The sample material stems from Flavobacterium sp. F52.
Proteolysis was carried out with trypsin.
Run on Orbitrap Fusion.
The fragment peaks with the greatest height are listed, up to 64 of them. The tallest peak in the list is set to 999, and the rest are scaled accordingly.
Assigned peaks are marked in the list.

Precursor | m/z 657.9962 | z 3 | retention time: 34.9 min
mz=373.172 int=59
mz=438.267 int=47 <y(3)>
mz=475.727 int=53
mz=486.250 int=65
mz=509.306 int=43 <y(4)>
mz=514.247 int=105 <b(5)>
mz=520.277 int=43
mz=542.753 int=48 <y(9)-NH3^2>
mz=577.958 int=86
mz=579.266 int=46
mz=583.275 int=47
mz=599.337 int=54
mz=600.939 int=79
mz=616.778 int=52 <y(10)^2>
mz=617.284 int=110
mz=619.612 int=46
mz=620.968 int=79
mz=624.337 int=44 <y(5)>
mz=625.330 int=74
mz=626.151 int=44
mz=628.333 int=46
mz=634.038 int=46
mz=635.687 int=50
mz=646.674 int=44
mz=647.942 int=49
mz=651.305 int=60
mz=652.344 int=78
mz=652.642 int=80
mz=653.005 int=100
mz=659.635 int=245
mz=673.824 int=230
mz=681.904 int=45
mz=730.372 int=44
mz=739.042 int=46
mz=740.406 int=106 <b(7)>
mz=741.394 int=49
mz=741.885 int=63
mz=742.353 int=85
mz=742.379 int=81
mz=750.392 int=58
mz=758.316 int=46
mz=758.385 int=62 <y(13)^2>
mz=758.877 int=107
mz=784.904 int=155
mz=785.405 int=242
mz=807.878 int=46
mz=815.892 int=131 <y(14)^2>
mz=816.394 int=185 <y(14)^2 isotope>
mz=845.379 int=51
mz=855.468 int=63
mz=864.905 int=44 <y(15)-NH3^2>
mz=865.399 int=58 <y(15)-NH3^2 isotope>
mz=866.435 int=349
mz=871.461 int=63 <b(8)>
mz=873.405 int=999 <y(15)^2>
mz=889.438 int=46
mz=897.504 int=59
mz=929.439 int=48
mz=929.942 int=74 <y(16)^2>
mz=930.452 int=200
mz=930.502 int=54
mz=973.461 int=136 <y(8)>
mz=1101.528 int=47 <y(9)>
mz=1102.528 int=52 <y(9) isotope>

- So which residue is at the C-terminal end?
  Lysine, i.e. K.

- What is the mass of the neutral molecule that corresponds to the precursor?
  From (m/z − 1.00728) × 3 we get 1970.967 Da.

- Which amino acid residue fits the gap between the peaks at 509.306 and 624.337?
  Observed 115.031, residue mass 115.027, matched to aspartate (D).

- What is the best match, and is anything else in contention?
  LLDN(+0.98)GLIMQGEYDAYKK
How sure: 90%

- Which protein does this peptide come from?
  YokE-like PH domain-containing protein (NU08_0972, A0A444W3D2, Flavobacterium anhuiense), residues 212 to 228; number of other genes with the same peptide: 1.

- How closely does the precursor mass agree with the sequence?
  A theoretical m/z of 657.9959 puts the error at +0.4 ppm.

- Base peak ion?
  The ion y(15)^2 gives the peak at m/z 873.405; it corresponds to the last 15 residues (DNGLIMQGEYDAYKK), charge 2+.

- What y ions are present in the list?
  y3, y4, y5, y8, y9, y10, y13, y14, y15 and y16.